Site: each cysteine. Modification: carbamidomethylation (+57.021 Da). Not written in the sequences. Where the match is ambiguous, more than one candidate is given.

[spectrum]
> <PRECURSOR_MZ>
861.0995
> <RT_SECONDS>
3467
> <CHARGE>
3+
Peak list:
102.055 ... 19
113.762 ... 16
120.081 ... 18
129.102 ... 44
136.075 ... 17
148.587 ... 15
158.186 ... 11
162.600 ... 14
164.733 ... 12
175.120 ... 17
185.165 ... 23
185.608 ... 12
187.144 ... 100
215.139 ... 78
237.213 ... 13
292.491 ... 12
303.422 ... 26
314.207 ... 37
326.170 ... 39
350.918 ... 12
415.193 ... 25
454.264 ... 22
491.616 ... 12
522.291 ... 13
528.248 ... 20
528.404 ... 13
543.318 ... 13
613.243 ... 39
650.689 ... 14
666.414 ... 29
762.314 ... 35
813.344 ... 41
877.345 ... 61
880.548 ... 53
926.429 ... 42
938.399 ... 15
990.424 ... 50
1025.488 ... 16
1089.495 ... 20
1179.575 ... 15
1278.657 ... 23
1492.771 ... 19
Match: TIVLKPEVPLDDGDVIDSM[Oxidation]FM[Oxidation]SK
Match confidence: fairly confident
Alternatives: none in contention
Chemical formula: C113H185N25O39S2
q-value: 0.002
Protein's organism: Mycobacterium tuberculosis
Precursor neutral mass: 2580.277 Da
Residues the ladder does not order: T1-I2, L4-V8, P9-D14, S18-M19, F20-K23
Explained peaks:
E immonium: 102.06
F immonium: 120.08
y1-H2O: 129.10
a2: 187.14
b2: 215.14
b3: 314.21
int. PEV: 326.17
int. KPEV: 454.26
y4: 528.25
int. PLDDGD: 613.24
y6: 762.31
y7-CH4SO: 813.34
y7: 877.35
b8: 880.55
y8-CH4SO: 926.43
y8: 990.42
y9: 1089.50

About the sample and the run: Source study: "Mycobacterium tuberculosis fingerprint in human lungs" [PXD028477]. Organisms in this study: Homo sapiens and Mycobacterium tuberculosis H37Rv. Sample details: material: exhaled breath condensate; extract: total protein, trypsin digest. Proteins were cut into peptides with trypsin. Data acquired on Q Exactive HF-X.